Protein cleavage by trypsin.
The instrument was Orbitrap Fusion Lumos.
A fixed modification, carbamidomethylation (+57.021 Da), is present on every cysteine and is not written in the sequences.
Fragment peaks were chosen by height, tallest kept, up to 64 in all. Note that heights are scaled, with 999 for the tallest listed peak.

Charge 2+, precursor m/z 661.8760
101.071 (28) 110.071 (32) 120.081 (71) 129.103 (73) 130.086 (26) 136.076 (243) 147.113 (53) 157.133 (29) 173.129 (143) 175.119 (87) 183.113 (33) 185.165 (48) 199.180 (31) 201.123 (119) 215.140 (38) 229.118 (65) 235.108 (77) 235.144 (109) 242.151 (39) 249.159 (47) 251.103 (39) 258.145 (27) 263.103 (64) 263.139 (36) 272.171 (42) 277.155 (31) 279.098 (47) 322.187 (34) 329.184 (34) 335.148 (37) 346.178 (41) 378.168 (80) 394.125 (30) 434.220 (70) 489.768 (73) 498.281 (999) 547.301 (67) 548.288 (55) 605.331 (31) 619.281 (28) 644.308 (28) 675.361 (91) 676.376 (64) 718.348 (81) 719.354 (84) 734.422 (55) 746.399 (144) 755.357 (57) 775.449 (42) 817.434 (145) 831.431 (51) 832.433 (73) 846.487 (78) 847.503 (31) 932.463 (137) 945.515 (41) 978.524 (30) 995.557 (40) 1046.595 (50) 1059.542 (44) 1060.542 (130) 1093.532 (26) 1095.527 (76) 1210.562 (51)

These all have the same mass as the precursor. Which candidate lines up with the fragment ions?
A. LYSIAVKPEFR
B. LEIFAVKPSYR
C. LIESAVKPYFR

Candidate A. In terms of matched b and y ions, the counts are 9 for A, 2 for B and 3 for C.

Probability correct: 0.99
Assignments:
  175.119 y1
  322.187 y2
  548.288 y4
  676.376 y5
  775.449 y6
  846.487 y7
  1046.595 y9
  605.331 y10^2+
  277.155 b2
  346.178 b3-18
  249.159 a2
  120.081 F immonium
  136.076 Y immonium
Probable second peptide in the scan: LDYDAAQIVCR (2+), giving b2 229.118, y2 335.148, y3 434.220, y4 547.301, y5 675.361, y6 746.399, y7 817.434, y8 932.463, y9 1095.527